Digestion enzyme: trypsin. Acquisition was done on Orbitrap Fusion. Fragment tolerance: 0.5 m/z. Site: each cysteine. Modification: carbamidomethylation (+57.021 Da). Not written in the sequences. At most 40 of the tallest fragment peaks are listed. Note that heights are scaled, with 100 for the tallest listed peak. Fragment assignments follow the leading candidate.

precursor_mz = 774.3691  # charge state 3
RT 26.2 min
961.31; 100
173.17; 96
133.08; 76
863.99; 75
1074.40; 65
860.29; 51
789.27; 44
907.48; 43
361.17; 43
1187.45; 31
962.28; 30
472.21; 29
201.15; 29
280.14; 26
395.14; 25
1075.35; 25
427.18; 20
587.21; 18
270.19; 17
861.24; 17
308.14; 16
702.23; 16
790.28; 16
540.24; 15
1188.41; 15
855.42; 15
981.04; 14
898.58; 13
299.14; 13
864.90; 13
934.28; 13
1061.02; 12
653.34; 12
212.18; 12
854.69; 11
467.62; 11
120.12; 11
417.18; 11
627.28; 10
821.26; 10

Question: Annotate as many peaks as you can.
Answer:
120.12: imm. F
173.17: a2
201.15: b2
361.17: b3
395.14: y7++
472.21: y4
587.21: y5
702.23: y6
789.27: y7
790.28: y7 iso1
860.29: y8
861.24: y8 iso1
863.99: y16++
898.58: y17-H2O++
907.48: y17++
961.31: y9
962.28: y9 iso1
981.04: y18++
1061.02: y19++
1074.40: y10
1075.35: y10 iso1
1187.45: y11
1188.41: y11 iso1

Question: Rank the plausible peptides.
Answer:
  SLCFSPNSQLLLTASDDGHMK (prob. 99%)

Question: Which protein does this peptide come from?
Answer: Uncharacterized protein (Ski8, Q9XZ19, Drosophila melanogaster), residues 217 to 237.

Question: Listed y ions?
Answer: y4, y5, y6, y7, y8, y9, y10, y11, y16, y17, y18 and y19.